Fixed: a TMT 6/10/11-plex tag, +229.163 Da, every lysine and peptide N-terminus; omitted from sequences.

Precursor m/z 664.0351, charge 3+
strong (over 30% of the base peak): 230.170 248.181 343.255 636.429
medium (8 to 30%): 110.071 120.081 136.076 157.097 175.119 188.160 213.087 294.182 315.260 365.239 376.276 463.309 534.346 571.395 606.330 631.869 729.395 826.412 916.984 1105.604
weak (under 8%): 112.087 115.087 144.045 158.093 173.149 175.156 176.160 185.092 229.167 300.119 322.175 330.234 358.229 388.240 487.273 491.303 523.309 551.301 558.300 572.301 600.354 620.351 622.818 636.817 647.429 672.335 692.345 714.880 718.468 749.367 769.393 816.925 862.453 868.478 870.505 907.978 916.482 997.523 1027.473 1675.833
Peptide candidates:
  QELEREEEALASK, secure
Mods: only the fixed ones
Elemental formula: C79[13C]8H146N20[15N]2O30
Theoretical neutral mass: 1989.0784 Da
Matched intensity: 31%
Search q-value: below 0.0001
Protein match: Smoothelin (SMTN, P53814)
Position in protein: 40-52
Organism: Homo sapiens
Observed mass: 1989.083 Da
Order not shown by the fragments: none
Fragment assignments: 112.087 is R-NH3 immonium | 230.170 is whole tag | 330.234 is a1 | 358.229 is b1 | 376.276 is y1 | 463.309 is y2 | 487.273 is b2 | 534.346 is y3 | 572.301 is b7^2 | 600.354 is b3 | 636.817 is b8^2 | 647.429 is y4 | 672.335 is b9^2 | 718.468 is y5 | 729.395 is b4 | 868.478 is b5-NH3 | 997.523 is b6-NH3 | 1105.604 is y8

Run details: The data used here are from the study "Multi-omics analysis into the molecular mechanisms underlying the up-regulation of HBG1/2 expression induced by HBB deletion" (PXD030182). Sampled organism(s): Homo sapiens. The study asks how homozygous knockout of HBB in the human erythroid progenitor cell line HUDEP2 leads to up-regulation of HBG1/2 (fetal globin). Wild-type and HBB-knockout cells (three biological replicates each) were compared by ATAC-seq, RNA-seq, TMT-labelled proteomics and TiO2-enriched phosphoproteomics. Conditions of this sample: strain: HUDEP2; material: cells; mixed conditions: wild type and HBB knockout. The protease used was trypsin. Mass spectrometer: LTQ Orbitrap. Fragmentation method: HCD.